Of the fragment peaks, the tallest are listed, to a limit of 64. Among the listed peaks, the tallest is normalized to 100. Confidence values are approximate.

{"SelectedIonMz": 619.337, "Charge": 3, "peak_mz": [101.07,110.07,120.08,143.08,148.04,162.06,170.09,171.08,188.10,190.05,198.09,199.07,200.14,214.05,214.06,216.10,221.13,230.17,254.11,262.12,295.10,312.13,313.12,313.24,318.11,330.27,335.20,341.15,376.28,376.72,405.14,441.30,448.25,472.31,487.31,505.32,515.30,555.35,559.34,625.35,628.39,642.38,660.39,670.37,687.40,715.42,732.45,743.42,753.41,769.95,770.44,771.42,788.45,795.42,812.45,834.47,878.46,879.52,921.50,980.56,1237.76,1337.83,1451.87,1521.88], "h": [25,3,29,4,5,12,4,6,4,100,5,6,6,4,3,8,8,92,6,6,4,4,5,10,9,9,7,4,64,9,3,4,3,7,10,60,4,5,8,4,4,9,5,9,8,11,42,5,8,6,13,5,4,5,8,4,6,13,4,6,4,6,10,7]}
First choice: [Acetyl]-M[Oxidation]QSNK[TMT6plex]TFNLEK[TMT6plex]
Estimated confidence: 0.99
Modified residues: acetylation on the N-terminus, oxidation on M1, a TMT 6/10/11-plex tag on K5 and a TMT 6/10/11-plex tag on K11 | Molecular formula: C75[13C]8H136N18[15N]2O25S | Calculated mass: 1854.9915 Da | Matched intensity: 74% | Bonds covered: 9 of 10 | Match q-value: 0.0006 | Source protein: Non-POU domain-containing octamer-binding protein (NONO, Q15233) | Measured neutral mass: 1854.989 Da
Peak annotations:
- y1, 376.28
- y2, 505.32
- y4, 732.45
- y5, 879.52
- y6, 980.56
- y7, 1337.83
- y8, 1451.87
- y9++, 769.95
- b1, 190.05
- b2, 318.11
- b3, 405.14
- y2-H2O, 487.31
- y4-NH3, 715.42
- y9-NH3, 1521.88
- b2-CH4SO, 254.11
- b3-CH4SO, 341.15
- b5-CH4SO, 812.45
- a1, 162.06
- int. QS-CO, 188.10
- int. QS-H2O, 198.09
- int. QS, 216.10
- int. FN, 262.12
- int. NK[TMT6plex], 472.31
- int. SNK[TMT6plex], 559.34
- int. SNK[TMT6plex]T, 660.39
- int. QSNK[TMT6plex], 687.40
- immonium Q, 101.07
- immonium F, 120.08
- tag ion, 230.17

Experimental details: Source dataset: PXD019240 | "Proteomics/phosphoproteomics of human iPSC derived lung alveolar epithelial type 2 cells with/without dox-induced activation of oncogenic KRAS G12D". The sample under study is from Homo sapiens. Conditions of this sample: strain: iPSC line with NKX2-1 GFP and SFTPC tdTomato reporters; material: iPSC-derived alveolar epithelial type 2 cells; genotype: doxycycline-inducible KRAS G12D in AAVS1; extract: whole proteome; tmt mix: doxycycline vs vehicle. Digestion was done with trypsin. Tandem mass spectra were obtained on Q Exactive HF-X. Charge deconvolution was applied to those fragments whose charge was readable.